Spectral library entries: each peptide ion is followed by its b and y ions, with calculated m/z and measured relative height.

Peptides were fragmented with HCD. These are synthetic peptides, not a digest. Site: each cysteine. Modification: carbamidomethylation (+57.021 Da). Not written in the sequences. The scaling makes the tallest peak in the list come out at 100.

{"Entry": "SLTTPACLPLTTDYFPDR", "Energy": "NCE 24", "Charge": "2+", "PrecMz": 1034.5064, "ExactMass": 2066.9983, "ions": [[175.119, 4, "y(1)"], [201.123, 12, "b(2)"], [302.171, 9, "b(3)"], [387.199, 29, "y(3)"], [403.219, 8, "b(4)"], [500.271, 1, "b(5)"], [534.267, 11, "y(4)"], [571.309, 3, "b(6)"], [612.798, 2, "y(10)²⁺"], [697.330, 9, "y(5)"], [731.339, 5, "b(7)"], [749.356, 1, "y(12)²⁺"], [812.357, 5, "y(6)"], [833.401, 89, "y(14)²⁺"], [844.423, 13, "b(8)"], [883.925, 28, "y(15)²⁺"], [913.405, 9, "y(7)"], [934.448, 5, "y(16)²⁺"], [1014.453, 11, "y(8)"], [1054.560, 3, "b(10)"], [1127.537, 3, "y(9)"], [1155.608, 1, "b(11)"], [1224.589, 100, "y(10)"], [1337.674, 17, "y(11)"], [1497.704, 12, "y(12)"], [1568.741, 4, "y(13)"], [1665.794, 51, "y(14)"], [1681.814, 2, "b(15)"], [1766.842, 2, "y(15)"]]}

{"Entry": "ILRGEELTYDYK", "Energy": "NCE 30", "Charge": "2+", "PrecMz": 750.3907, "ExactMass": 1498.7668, "ions": [[147.113, 22, "y(1)"], [227.175, 2, "b(2)"], [310.176, 76, "y(2)"], [383.277, 4, "b(3)"], [425.203, 12, "y(3)"], [456.761, 2, "b(8)²⁺"], [569.341, 4, "b(5)"], [588.266, 7, "y(4)"], [595.806, 8, "b(10)²⁺"], [689.314, 6, "y(5)"], [693.849, 1, "y(11)²⁺"], [698.383, 10, "b(6)"], [802.398, 3, "y(6)"], [811.467, 13, "b(7)"], [912.515, 13, "b(8)"], [931.441, 1, "y(7)"], [1075.578, 10, "b(9)"], [1117.505, 6, "y(9)"], [1190.605, 100, "b(10)"], [1353.668, 16, "b(11)"]]}

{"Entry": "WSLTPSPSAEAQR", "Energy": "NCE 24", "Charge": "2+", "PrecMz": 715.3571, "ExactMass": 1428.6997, "ions": [[274.119, 8, "b(2)"], [379.693, 2, "y(7)²⁺"], [387.203, 4, "b(3)"], [471.736, 14, "y(9)²⁺"], [488.250, 21, "b(4)"], [522.259, 8, "y(10)²⁺"], [578.801, 2, "y(11)²⁺"], [672.335, 2, "b(6)"], [758.379, 9, "y(7)"], [845.411, 3, "y(8)"], [942.464, 100, "y(9)"], [1043.512, 15, "y(10)"], [1156.596, 4, "y(11)"], [1243.628, 3, "y(12)"]]}